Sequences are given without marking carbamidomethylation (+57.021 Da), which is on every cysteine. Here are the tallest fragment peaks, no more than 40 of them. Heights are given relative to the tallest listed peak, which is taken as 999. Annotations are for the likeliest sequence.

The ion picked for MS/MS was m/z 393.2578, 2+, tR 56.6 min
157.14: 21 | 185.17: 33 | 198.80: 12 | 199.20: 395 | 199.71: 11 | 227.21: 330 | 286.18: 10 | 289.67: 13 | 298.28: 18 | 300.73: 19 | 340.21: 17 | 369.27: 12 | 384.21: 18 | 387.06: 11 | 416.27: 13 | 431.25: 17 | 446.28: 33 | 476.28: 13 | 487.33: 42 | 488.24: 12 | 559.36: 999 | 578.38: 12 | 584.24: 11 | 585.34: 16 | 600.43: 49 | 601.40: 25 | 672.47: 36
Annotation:
446.28: y4
559.36: y5 +L
672.47: y6 +I
227.21: b2 +LI
199.20: a2
Peptide call: LILEVAK
Match probability: 0.85
Not ruled out: none
Theoretical neutral mass: 784.5058 Da; Mass error: -6.1 ppm; Bond coverage: 3 of 6; Protein's organism: Prymnesium parvum; Order not fixed by the main ion series: E4-K7

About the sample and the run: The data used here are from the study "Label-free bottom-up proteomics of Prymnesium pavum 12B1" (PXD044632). Biological source: Prymnesium parvum. Conditions of this sample: strain: 12B1; material: lyophilized cell pellet; extract: tryptic peptides (urea/SDS lysate). The proteins underwent trypsin digestion. Instrument: Orbitrap Fusion, CID. MS2 resolution: low (0.5 m/z tolerance).